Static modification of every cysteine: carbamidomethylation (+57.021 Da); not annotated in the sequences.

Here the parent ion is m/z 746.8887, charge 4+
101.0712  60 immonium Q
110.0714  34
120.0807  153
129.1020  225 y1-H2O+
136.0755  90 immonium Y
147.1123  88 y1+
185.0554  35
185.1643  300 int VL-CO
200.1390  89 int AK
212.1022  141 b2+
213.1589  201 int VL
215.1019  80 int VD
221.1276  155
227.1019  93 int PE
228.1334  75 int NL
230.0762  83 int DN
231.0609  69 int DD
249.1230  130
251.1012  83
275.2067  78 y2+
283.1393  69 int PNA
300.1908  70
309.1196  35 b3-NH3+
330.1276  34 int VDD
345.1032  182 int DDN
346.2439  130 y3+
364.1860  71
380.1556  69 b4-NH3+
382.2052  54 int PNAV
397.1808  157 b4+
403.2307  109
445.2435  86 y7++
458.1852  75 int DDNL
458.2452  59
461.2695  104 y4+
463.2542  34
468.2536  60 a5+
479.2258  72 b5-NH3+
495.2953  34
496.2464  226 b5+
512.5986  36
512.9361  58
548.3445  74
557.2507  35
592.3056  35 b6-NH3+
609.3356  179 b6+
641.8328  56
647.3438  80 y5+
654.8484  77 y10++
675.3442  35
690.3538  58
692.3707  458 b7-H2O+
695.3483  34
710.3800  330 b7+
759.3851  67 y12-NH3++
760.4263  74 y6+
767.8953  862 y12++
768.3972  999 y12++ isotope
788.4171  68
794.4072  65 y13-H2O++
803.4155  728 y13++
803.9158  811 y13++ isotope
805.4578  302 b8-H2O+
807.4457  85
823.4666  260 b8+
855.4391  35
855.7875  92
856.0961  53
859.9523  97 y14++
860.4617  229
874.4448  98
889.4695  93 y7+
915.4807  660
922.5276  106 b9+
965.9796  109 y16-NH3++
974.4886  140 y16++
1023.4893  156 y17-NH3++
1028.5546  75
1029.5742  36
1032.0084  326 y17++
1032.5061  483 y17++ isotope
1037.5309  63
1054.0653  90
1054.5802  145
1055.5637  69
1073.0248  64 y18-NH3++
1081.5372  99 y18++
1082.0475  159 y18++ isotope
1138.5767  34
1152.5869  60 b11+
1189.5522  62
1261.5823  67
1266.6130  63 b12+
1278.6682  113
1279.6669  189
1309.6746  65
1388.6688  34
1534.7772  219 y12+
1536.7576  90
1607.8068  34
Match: NPNAVLTLVDDNLAPEYQKELWDAKK 0.99
Calculated mass: 2983.5291 Da | Error: -1.1 ppm | Intensity explained: 73% | Backbone bonds with an ion: 20 of 25 | Protein: Ras GTPase-activating-like protein IQGAP2 (IQGAP2, Q13576) | Taxon: Homo sapiens

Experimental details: Source organism: Homo sapiens. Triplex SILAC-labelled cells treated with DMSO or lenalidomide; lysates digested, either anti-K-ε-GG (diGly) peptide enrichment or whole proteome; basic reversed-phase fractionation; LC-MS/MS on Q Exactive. The sample: extract: whole proteome; method: triplex SILAC (light/medium/heavy), basic reversed-phase fractionation, Q Exactive; silac mix: light lenalidomide 1 uM, medium lenalidomide 10 uM, heavy DMSO; fraction: 11. Digestion protease: trypsin. Fragment ions were generated by HCD.